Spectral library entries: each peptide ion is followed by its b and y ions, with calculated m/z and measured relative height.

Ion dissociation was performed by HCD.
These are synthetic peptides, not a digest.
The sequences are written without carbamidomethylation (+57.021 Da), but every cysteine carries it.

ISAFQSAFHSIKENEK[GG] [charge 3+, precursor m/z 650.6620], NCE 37
131.081 27 y1²⁺
201.123 77 b2
261.156 100 y1
272.160 9 b3
390.198 20 y2
504.241 24 y3
549.781 14 y8²⁺
702.349 15 y11²⁺
761.379 63 y5
766.379 8 y12²⁺
839.913 13 y13²⁺
874.463 42 y6
875.431 16 y14²⁺
961.495 57 y7
989.484 9 b9
1098.554 57 y8
1245.622 23 y9
1316.659 15 y10
1403.691 22 y11

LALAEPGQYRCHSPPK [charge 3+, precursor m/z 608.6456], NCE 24
185.128 51 b2
298.213 13 b3
341.218 7 y3
369.250 6 b4
498.292 6 b5
663.822 71 y11²⁺
728.344 34 y12²⁺
763.862 80 y13²⁺
820.404 100 y14²⁺
855.923 36 y15²⁺

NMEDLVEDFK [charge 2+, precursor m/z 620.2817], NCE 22
147.113 4 y1
246.091 57 b2
294.181 12 y2
375.133 19 b3
409.208 10 y3
490.160 9 b4
538.251 24 y4
563.260 16 y9²⁺
603.244 20 b5
637.319 27 y5
702.313 6 b6
750.403 14 y6
831.355 2 b7
865.430 44 y7
946.382 3 b8
994.473 100 y8
1093.451 1 b9
1125.513 2 y9

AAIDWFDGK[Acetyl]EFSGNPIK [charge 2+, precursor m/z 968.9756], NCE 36
143.081 41 b2
147.113 34 y1
256.166 10 b3
260.197 10 y2
357.250 100 y3
371.193 52 b4
471.293 25 y4
528.314 41 y5
557.272 16 b5
615.346 64 y6
705.322 5 b12²⁺
762.414 52 y7
891.457 52 y8
1061.563 8 y9
1118.584 65 y10
1233.611 76 y11
1380.679 46 y12
1566.759 8 y13

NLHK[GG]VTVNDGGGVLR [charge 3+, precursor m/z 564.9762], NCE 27
175.119 9 y1
228.134 6 b2
288.203 9 y2
337.185 1 y7²⁺
353.703 3 b5²⁺
365.193 13 b3
387.271 3 y3
394.206 5 y8²⁺
404.227 9 b6²⁺
443.741 4 y9²⁺
444.293 13 y4
453.761 14 b7²⁺
494.265 4 y10²⁺
501.314 34 y5
510.783 8 b8²⁺
558.336 100 y6
568.296 12 b9²⁺
596.807 2 b10²⁺
607.331 7 b4
625.318 1 b11²⁺
664.868 8 y12²⁺
673.363 84 y7
706.399 19 b5
733.397 33 y13²⁺
787.406 98 y8
789.939 4 y14²⁺
807.447 16 b6
886.474 17 y9
906.516 13 b7
987.522 11 y10
1086.590 3 y11

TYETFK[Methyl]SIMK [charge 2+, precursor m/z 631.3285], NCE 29
147.113 36 y1
265.118 50 b2
278.153 28 y2
394.161 7 b3
434.752 6 y7²⁺
478.269 5 y4
499.273 24 y8²⁺
580.805 37 y9²⁺
620.380 5 y5
767.448 19 y6
868.496 53 y7
871.420 18 b7
984.504 37 b8
997.539 100 y8
1115.544 24 b9

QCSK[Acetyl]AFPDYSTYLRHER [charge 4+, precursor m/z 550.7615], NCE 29
175.119 4 y1
273.621 5 b4²⁺
289.096 1 b2
309.139 3 b5²⁺
376.129 1 b3
441.220 1 y3
479.569 31 y11³⁺
487.762 1 y7²⁺
531.278 7 y8²⁺
546.234 8 b4
612.810 32 y9²⁺
617.271 23 b5
670.323 23 y10²⁺
718.849 100 y11²⁺
764.340 3 b6
792.384 3 y12²⁺

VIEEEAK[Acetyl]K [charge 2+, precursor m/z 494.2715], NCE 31
147.113 7 y1
213.160 31 b2
317.218 28 y2
342.202 3 b3
388.255 21 y3
444.737 3 y7²⁺
517.298 16 y4
646.341 25 y5
775.383 100 y6
888.467 17 y7

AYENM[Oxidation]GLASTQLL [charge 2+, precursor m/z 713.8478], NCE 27
132.102 28 y1
235.108 28 b2
245.186 100 y2
364.150 10 b3
373.245 14 y3
474.292 5 y4
478.193 3 b4
561.324 5 y5
625.229 19 b5
632.361 12 y6
682.250 7 b6
795.334 39 b7
866.371 51 b8
953.403 19 b9
1054.451 9 b10
1182.510 36 b11